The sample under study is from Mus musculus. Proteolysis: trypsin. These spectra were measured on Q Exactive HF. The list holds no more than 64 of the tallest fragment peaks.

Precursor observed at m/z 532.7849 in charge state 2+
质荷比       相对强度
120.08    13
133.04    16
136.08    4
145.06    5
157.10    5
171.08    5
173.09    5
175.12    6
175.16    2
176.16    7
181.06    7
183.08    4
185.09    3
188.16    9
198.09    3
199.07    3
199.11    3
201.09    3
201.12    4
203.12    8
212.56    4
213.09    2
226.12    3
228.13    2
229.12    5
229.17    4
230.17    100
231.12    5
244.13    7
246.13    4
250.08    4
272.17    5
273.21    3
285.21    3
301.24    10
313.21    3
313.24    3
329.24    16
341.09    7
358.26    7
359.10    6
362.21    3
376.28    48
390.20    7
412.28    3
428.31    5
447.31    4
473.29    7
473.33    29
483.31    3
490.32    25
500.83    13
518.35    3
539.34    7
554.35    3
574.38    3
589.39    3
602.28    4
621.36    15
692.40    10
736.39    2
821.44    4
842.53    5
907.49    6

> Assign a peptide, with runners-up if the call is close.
{"SGVEAMNK[TMT6plex]": "99%"}

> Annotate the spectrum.
145.06 -> b2 | 226.12 -> b3-H2O | 230.17 -> tag ion | 244.13 -> b3 | 358.26 -> y1-H2O | 376.28 -> y1 | 473.29 -> y2-NH3 | 490.32 -> y2 | 621.36 -> y3 | 692.40 -> y4 | 821.44 -> y5

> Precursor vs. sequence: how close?
Computed m/z 532.7840, giving +1.7 ppm error.